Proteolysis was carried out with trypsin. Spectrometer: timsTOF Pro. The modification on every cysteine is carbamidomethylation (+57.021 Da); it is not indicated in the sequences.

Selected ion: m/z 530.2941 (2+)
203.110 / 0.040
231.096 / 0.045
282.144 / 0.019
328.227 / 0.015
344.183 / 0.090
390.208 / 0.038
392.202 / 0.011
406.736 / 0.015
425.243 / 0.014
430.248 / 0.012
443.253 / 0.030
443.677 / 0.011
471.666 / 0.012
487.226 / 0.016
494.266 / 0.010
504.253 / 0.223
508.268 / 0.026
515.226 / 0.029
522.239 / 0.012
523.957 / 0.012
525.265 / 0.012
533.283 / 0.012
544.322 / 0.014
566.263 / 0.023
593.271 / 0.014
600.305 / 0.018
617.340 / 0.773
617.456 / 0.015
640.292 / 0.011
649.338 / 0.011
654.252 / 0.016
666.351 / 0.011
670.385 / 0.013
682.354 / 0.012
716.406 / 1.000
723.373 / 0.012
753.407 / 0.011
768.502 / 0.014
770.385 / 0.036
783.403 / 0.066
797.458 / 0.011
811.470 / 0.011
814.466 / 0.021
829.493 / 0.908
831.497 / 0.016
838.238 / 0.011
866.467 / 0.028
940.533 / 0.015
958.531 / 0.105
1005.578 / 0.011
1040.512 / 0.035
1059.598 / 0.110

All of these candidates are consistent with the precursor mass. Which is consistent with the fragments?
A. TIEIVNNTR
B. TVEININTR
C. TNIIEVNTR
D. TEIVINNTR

Option D: TEIVINNTR.

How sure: almost certain
Ion assignments:
| m/z | ion |
|---|---|
| 716.406 | y6+ |
| 829.493 | y7+ |
| 617.340 | y5+ |
| 504.253 | y4+ |
| 958.531 | y8+ |
| 344.183 | b3+ |
| 231.096 | b2+ |
| 390.208 | y3+ |
| 443.253 | b4+ |
| 600.305 | y5-NH3+ |
| 487.226 | y4-NH3+ |
| 940.533 | y8-H2O+ |
| 406.736 | y7-NH3++ |
| 425.243 | b4-H2O+ |
| 670.385 | b6+ |
| 811.470 | y7-H2O+ |